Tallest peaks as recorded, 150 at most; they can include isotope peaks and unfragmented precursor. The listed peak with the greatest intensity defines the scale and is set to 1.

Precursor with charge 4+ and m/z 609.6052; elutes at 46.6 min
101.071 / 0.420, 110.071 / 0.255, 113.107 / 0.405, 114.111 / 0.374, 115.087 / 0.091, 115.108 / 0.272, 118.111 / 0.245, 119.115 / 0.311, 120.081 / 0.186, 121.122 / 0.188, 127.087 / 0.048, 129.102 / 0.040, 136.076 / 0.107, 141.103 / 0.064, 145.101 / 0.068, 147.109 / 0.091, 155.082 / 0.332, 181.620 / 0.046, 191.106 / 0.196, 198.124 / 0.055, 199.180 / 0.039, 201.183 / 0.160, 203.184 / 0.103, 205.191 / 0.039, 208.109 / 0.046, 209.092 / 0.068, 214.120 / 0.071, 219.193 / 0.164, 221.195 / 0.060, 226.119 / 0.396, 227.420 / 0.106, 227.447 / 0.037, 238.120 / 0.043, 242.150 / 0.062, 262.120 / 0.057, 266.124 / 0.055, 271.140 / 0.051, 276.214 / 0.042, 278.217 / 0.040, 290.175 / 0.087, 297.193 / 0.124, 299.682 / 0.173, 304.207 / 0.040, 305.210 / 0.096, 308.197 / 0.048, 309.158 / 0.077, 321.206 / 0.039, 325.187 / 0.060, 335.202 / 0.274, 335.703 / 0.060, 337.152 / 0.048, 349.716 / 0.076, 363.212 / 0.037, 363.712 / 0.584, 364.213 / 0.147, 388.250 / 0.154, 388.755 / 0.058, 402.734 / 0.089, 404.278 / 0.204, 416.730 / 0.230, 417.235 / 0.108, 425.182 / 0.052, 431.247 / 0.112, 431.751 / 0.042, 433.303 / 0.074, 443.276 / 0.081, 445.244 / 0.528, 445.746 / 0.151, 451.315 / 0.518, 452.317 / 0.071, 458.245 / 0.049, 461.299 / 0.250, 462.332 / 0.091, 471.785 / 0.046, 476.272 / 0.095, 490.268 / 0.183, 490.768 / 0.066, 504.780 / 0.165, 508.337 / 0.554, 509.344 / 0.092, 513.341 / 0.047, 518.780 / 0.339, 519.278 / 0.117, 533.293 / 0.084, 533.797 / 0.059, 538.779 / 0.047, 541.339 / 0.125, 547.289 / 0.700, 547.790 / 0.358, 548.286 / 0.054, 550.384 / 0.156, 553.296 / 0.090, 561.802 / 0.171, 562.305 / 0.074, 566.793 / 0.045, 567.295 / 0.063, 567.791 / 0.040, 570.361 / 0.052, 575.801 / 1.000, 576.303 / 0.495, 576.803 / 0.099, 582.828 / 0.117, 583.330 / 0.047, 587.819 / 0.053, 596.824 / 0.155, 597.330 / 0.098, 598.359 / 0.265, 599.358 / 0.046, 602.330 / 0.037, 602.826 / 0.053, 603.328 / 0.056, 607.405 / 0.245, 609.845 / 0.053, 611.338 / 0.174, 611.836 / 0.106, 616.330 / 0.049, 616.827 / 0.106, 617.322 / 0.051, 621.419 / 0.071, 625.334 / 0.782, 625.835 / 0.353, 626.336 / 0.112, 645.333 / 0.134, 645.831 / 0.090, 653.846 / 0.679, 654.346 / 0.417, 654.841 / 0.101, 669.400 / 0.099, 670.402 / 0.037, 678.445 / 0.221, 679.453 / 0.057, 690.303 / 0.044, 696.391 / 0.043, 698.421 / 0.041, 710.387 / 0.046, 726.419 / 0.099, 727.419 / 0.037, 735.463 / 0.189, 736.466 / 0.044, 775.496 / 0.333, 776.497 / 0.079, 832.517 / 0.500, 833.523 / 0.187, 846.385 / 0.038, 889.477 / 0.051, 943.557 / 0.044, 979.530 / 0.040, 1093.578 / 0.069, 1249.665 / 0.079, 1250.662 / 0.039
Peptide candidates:
1. [iTRAQ8plex]-VH[Carbamidomethyl]QYFNVGLIQPGAVK[iTRAQ8plex] (0.70)
Fragment ions: 451.315 -> y(1); 550.384 -> y(2); 621.419 -> y(3); 678.445 -> y(4); 775.496 -> y(5); 388.250 -> y(5)²⁺; 404.278 -> b(1); 598.359 -> b(2); 299.682 -> b(2)²⁺; 726.419 -> b(3); 363.712 -> b(3)²⁺; 889.477 -> b(4); 445.244 -> b(4)²⁺; 518.780 -> b(5)²⁺; 575.801 -> b(6)²⁺; 1249.665 -> b(7); 625.334 -> b(7)²⁺; 653.846 -> b(8)²⁺; 710.387 -> b(9)²⁺; 433.303 -> y(1)-H2O; 566.793 -> b(6)-H2O²⁺; 567.295 -> b(6)-NH3²⁺; 616.330 -> b(7)-H2O²⁺; 616.827 -> b(7)-NH3²⁺; 645.333 -> b(8)-NH3²⁺; 570.361 -> a(2); 698.421 -> a(3); 127.087 -> internal PG-CO; 155.082 -> internal PG; 198.124 -> internal QP-CO; 214.120 -> internal NV; 226.119 -> internal QP; 242.150 -> internal IQ; 262.120 -> internal FN; 271.140 -> internal NVG; 325.187 -> internal PGAV; 425.182 -> internal YFN; 101.071 -> imm Q; 110.071 -> imm H; 136.076 -> imm Y; 305.210 -> cleaved tag; 113.107 -> reporter ion; 114.111 -> reporter ion; 115.108 -> reporter ion; 118.111 -> reporter ion; 119.115 -> reporter ion; 121.122 -> reporter ion; 364.213 -> b(3)²⁺ isotope; 388.755 -> y(5)²⁺ isotope; 445.746 -> b(4)²⁺ isotope; 452.317 -> y(1) isotope; 519.278 -> b(5)²⁺ isotope; 576.303 -> b(6)²⁺ isotope; 576.803 -> b(6)²⁺ 2nd isotope; 599.358 -> b(2) isotope; 625.835 -> b(7)²⁺ isotope; 626.336 -> b(7)²⁺ 2nd isotope; 645.831 -> b(8)-NH3²⁺ isotope; 654.346 -> b(8)²⁺ isotope; 679.453 -> y(4) isotope; 727.419 -> b(3) isotope; 776.497 -> y(5) isotope; 1250.662 -> b(7) isotope

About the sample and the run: The sample was taken from Capra hircus. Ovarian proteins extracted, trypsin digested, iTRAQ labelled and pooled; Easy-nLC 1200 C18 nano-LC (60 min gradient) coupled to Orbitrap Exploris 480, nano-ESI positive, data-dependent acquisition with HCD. Digestion protease: trypsin.